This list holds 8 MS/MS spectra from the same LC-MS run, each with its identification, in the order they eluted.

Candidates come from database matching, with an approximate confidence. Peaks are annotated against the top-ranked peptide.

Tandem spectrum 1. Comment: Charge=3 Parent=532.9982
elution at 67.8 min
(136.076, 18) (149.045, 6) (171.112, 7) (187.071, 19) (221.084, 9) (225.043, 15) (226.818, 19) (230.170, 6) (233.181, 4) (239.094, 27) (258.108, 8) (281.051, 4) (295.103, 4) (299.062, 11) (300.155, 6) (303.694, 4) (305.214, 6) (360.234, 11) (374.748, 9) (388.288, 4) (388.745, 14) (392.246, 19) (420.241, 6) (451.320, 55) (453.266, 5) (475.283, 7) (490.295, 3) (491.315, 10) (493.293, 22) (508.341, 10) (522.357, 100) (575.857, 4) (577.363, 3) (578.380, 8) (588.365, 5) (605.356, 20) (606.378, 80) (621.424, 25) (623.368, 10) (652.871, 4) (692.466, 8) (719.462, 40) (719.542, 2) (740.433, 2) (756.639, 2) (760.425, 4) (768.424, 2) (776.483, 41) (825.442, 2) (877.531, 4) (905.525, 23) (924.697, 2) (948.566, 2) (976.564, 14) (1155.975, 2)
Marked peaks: 171.112 (int. LG), 187.071 (int. GE), 258.108 (int. GEA), 300.155 (int. LGE), 305.214 (cleaved tag), 392.246 (b1), 451.320 (y1), 475.283 (b2-H2O), 493.293 (b2), 522.357 (y2), 578.380 (a3), 588.365 (b3-H2O), 606.378 (b3), 621.424 (y3), 692.466 (y4), 719.462 (b4), 776.483 (b5), 877.531 (a6), 905.525 (b6), 948.566 (a7), 976.564 (b7)
Matches:
- [TMTpro]-STLLGEAVAK[TMTpro] (0.99)
Chemical formula: C59[13C]14H127N13[15N]4O21; Neutral mass: 1595.973 Da; Stretches of unproven order: none

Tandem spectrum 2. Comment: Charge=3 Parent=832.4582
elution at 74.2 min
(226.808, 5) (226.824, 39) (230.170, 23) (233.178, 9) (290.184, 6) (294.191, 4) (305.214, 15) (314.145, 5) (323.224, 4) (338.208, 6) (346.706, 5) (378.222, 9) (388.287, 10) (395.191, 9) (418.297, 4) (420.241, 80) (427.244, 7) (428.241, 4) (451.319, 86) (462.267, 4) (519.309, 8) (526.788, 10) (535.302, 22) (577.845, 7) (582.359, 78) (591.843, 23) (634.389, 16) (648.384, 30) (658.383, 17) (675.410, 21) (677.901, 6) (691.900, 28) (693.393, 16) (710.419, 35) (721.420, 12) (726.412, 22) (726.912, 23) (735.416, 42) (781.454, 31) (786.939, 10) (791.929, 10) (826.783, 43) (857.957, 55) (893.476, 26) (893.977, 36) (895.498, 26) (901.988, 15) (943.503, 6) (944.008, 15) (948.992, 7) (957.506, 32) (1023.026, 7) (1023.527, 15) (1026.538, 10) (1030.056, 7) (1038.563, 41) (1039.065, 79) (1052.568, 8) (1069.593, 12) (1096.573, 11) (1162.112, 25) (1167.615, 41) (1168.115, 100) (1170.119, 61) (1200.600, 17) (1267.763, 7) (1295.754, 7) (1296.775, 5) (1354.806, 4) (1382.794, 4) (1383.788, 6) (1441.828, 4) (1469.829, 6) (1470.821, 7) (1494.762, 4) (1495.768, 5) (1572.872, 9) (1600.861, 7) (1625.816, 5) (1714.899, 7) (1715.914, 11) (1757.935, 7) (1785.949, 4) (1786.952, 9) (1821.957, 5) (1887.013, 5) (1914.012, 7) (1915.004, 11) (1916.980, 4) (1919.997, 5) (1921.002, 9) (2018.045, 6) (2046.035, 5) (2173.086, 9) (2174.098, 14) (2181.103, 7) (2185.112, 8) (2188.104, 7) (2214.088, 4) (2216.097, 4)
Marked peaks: 305.214 (cleaved tag), 314.145 (int. NAQ), 338.208 (b3++), 378.222 (b4-NH3++), 395.191 (int. PPAE), 420.241 (b1), 451.319 (y1), 462.267 (b6-NH3++), 519.309 (b2), 526.788 (b7-NH3++), 535.302 (b7++), 582.359 (y2), 591.843 (b8++), 648.384 (b9++), 658.383 (b3-NH3), 675.410 (b3), 691.900 (b10++), 693.393 (y3-NH3), 710.419 (y3), 726.412 (b11-H2O++), 726.912 (b11-H2O++ M+1), 735.416 (b11++), 781.454 (y4), 791.929 (b12-H2O++), 826.783 (parent-NH3+++), 857.957 (b13++), 893.476 (b14++), 893.977 (b14++ M+1), 895.498 (y5), 948.992 (b15-NH3++), 957.506 (b15++), 1023.026 (b16++), 1023.527 (b16++ M+1), 1026.538 (y6), 1030.056 (y16-NH3++), 1038.563 (y16++), 1039.065 (y16++ M+1), 1052.568 (b7-NH3), 1069.593 (b7), 1200.600 (y8), 1267.763 (a9), 1295.754 (b9), 1354.806 (a10), 1382.794 (b10), 1383.788 (b10 M+1), 1441.828 (a11), 1469.829 (b11), 1470.821 (b11 M+1), 1572.872 (a12), 1600.861 (b12), 1714.899 (b13), 1715.914 (b13 M+1), 1785.949 (b14), 1914.012 (b15), 1915.004 (b15 M+1)
Matches:
- [TMTpro]-DVRPPAELISSMNAQMK[TMTpro] (0.99)
Chemical formula: C95[13C]14H185N25[15N]4O32S2; Neutral mass: 2494.353 Da; Stretches of unproven order: P4-E7

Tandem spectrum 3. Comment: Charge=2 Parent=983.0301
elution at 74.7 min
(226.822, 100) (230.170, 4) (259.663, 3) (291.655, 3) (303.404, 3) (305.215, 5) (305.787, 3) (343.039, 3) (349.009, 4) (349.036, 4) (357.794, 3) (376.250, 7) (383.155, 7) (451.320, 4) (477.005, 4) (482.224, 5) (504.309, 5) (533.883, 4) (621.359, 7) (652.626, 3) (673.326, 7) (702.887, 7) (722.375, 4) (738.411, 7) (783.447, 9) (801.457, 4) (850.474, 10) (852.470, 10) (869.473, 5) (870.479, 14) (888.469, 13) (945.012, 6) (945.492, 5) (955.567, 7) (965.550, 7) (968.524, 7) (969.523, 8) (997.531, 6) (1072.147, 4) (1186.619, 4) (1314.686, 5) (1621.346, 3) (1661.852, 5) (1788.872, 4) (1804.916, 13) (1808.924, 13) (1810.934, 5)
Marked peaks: 305.215 (cleaved tag), 376.250 (b1), 504.309 (b2), 673.326 (y7), 722.375 (y15-H2O++), 850.474 (b6), 968.524 (y10), 969.523 (y10 M+1), 997.531 (b7), 1186.619 (y12), 1314.686 (y14)
Matches:
- [TMTpro]-AQFGAAFPVVPGETGGR (0.90)
Chemical formula: C83[13C]7H138N22[15N]2O25; Neutral mass: 1964.046 Da; Stretches of unproven order: G4-A5, P8-V10, P11-R17

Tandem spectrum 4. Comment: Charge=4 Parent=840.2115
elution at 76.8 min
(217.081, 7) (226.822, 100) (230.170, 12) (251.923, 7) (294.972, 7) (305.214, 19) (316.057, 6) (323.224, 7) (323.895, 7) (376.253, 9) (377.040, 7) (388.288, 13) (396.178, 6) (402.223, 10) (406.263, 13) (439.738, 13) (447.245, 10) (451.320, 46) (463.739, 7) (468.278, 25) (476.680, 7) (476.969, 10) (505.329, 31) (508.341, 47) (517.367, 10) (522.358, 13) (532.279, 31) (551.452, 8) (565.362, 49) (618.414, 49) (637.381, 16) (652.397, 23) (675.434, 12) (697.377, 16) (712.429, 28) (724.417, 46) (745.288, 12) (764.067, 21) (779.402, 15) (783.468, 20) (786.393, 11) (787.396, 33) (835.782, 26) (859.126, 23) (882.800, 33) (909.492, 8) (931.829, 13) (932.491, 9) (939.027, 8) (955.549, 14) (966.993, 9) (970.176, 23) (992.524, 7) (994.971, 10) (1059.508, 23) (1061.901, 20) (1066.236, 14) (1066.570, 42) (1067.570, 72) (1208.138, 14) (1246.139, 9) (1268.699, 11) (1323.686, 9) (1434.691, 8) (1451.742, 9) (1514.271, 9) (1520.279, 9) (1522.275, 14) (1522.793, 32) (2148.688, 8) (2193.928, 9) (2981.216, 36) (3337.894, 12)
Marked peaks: 305.214 (cleaved tag), 451.320 (y1), 468.278 (b1), 565.362 (y2), 697.377 (b14+++), 712.429 (y3), 764.067 (b16+++), 783.468 (y4), 787.396 (b4), 859.126 (b19+++), 882.800 (b20+++), 931.829 (b21+++), 955.549 (y6), 1268.699 (y9), 1323.686 (b20++)
Matches:
- [TMTpro]-YFGDGTGVGLRK[TMTpro]DDAELTAAFNK[TMTpro] (0.90)
Chemical formula: C132[13C]21H240N32[15N]6O45; Neutral mass: 3356.817 Da; Stretches of unproven order: F2-D4, G5-D14, A15-E16, T18-A19

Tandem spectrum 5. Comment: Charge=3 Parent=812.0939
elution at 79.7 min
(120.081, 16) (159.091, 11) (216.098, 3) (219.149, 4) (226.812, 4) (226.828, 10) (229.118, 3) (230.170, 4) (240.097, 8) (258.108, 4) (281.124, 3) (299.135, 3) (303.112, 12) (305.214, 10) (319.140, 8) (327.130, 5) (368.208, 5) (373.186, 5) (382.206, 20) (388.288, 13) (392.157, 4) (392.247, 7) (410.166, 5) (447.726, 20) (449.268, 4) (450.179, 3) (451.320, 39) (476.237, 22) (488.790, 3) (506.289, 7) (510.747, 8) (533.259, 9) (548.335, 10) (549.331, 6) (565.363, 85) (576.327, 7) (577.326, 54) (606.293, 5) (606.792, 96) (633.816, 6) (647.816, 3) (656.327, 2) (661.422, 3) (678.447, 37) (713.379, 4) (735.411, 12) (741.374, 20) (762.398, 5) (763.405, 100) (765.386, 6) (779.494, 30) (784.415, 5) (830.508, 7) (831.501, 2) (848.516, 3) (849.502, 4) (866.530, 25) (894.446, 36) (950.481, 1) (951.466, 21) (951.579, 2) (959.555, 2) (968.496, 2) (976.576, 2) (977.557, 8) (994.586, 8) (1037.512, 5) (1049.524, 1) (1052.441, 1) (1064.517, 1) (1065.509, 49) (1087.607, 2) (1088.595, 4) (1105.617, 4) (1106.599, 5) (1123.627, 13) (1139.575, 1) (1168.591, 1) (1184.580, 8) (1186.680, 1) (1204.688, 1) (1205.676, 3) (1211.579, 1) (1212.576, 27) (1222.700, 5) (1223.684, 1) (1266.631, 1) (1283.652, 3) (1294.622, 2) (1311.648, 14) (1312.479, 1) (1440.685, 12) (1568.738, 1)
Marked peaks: 120.081 (imm F), 159.091 (imm W), 216.098 (int. QS), 229.118 (int. VE), 240.097 (int. EQ-H2O), 258.108 (int. EQ), 303.112 (int. MGN), 305.214 (cleaved tag), 319.140 (int. GNF), 392.247 (b1), 449.268 (b2), 450.179 (int. MGNF), 451.320 (y1), 488.790 (y6-H2O++), 506.289 (b3), 548.335 (y2-NH3), 549.331 (a4), 565.363 (y2), 577.326 (b4), 661.422 (y3-NH3), 678.447 (y3), 735.411 (a5), 762.398 (y11-NH3++), 763.405 (b5), 779.494 (y4), 848.516 (y5-H2O), 849.502 (y5-NH3), 866.530 (y5), 894.446 (b6), 951.466 (b7), 976.576 (y6-H2O), 977.557 (y6-NH3), 994.586 (y6), 1037.512 (a8), 1065.509 (b8), 1105.617 (y7-H2O), 1106.599 (y7-NH3), 1123.627 (y7), 1184.580 (a9), 1204.688 (y8-H2O), 1205.676 (y8-NH3), 1212.576 (b9), 1222.700 (y8), 1283.652 (a10), 1294.622 (b10-NH3), 1311.648 (b10), 1440.685 (b11), 1568.738 (b12)
Matches:
- [TMTpro]-SGGAWMGNFVEQSTLNK[TMTpro] (0.99)
Chemical formula: C95[13C]14H170N24[15N]4O32S; Neutral mass: 2433.260 Da; Stretches of unproven order: none

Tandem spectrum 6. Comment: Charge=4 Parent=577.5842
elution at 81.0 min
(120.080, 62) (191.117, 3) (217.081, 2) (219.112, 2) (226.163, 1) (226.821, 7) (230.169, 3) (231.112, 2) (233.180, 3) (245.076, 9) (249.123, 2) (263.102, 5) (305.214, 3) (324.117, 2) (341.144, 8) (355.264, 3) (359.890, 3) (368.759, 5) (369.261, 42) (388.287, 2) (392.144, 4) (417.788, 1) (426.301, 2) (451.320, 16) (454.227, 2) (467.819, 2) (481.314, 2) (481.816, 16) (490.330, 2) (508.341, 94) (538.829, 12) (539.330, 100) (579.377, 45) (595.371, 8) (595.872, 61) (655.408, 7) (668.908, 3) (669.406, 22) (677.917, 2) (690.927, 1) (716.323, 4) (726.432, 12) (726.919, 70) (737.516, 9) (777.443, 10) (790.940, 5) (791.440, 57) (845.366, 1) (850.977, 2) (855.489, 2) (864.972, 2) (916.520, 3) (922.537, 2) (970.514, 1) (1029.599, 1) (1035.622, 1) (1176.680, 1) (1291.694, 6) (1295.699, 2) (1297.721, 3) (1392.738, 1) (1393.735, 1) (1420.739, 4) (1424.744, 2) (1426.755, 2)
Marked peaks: 120.080 (imm F), 191.117 (int. FA-CO), 217.081 (int. DE-CO), 219.112 (int. FA), 226.163 (y1++), 245.076 (int. DE), 263.102 (int. FD), 305.214 (cleaved tag), 341.144 (int. PQD), 369.261 (b1++), 392.144 (int. FDE), 417.788 (b2++), 451.320 (y1), 454.227 (int. PQDL), 481.816 (b3++), 490.330 (y2-H2O), 508.341 (y2), 539.330 (b4++), 579.377 (y3), 595.872 (b5++), 669.406 (b6++), 716.323 (int. PQDLFD), 726.919 (b7++), 737.516 (b1), 791.440 (b8++), 855.489 (y5), 864.972 (b9++), 970.514 (y6)
Matches:
- [TMTpro]-K[TMTpro]PQDLFDEFAGK[TMTpro] (0.99)
Chemical formula: C88[13C]21H170N18[15N]6O29; Neutral mass: 2306.308 Da; Stretches of unproven order: none

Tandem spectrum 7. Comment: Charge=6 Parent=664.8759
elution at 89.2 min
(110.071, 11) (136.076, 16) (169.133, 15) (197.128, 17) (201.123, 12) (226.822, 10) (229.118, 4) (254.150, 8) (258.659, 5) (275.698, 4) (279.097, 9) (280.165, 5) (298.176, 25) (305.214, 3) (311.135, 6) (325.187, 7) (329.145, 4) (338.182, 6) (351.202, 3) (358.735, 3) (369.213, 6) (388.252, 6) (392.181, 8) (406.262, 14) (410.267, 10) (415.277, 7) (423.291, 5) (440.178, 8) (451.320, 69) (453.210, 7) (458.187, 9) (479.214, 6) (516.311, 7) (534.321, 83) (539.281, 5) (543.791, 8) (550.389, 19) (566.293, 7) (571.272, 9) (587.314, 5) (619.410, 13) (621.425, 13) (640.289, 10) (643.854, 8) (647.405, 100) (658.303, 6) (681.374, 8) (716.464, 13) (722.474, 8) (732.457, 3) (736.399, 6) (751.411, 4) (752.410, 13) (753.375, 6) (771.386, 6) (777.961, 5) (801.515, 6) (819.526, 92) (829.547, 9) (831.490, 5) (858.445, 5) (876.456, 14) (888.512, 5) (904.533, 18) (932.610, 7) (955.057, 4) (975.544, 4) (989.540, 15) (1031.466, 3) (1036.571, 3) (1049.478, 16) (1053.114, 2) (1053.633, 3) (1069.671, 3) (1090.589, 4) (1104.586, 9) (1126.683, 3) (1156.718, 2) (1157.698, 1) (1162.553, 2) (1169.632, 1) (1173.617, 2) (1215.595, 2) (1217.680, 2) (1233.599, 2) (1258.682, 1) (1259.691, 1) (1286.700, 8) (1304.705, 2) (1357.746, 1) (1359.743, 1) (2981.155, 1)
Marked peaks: 110.071 (imm H), 136.076 (imm Y), 169.133 (int. PV-CO), 197.128 (int. PV), 201.123 (int. LS), 229.118 (int. DI), 254.150 (int. PGV), 275.698 (y2++), 279.097 (int. YD), 280.165 (int. LPS-H2O), 298.176 (int. LPS), 305.214 (cleaved tag), 325.187 (int. PGVA), 329.145 (int. PSGS), 338.182 (int. LSH), 369.213 (int. APVT), 392.181 (int. LYD), 406.262 (b1), 410.267 (y5++), 451.320 (y1), 453.210 (int. DLSH), 458.187 (int. PSGSE), 479.214 (int. SLYD), 516.311 (b2-H2O), 534.321 (b2), 539.281 (int. PGVAVD), 550.389 (y2), 571.272 (int. PSGSEL), 619.410 (a3), 621.425 (y3), 647.405 (b3), 722.474 (y4), 777.961 (y12++), 801.515 (y5-H2O), 819.526 (y5), 831.490 (b5), 888.512 (b6), 904.533 (y15++), 932.610 (y6), 955.057 (y16++), 975.544 (b7), 1053.114 (y18++), 1069.671 (y7), 1104.586 (b8), 1217.680 (b9), 1286.700 (b10-H2O), 1304.705 (b10)
Matches:
- [TMTpro]-TQLPSGSELSLYDIAPVTPGVAVDLSHIPTAVK[TMTpro] (0.99)
Chemical formula: C168[13C]14H297N39[15N]4O55; Neutral mass: 3983.212 Da; Stretches of unproven order: P4-S5, L11-A15, P16-V17, P19-V21, A22-S26

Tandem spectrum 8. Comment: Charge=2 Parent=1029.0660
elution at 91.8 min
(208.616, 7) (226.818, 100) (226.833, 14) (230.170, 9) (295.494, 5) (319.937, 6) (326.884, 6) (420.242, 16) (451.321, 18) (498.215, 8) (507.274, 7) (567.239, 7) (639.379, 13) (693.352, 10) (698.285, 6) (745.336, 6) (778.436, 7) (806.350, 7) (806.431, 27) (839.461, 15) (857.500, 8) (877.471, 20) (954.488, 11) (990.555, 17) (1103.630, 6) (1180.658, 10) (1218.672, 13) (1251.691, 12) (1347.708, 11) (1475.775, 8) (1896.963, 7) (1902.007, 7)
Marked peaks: 420.242 (b1), 451.321 (y1), 507.274 (b2), 639.379 (y3), 693.352 (b3), 778.436 (a4), 806.431 (b4), 839.461 (y5), 877.471 (b5), 954.488 (y6), 990.555 (b6), 1103.630 (b7), 1180.658 (y8), 1218.672 (b8), 1251.691 (y9), 1347.708 (b9), 1475.775 (b11)
Matches:
- [TMTpro]-DSWLALLDEAGMK[TMTpro] (0.99)
Chemical formula: C80[13C]14H151N17[15N]4O27S; Neutral mass: 2056.117 Da; Stretches of unproven order: none

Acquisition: The proteins had been digested by trypsin. Run on Orbitrap Fusion Lumos.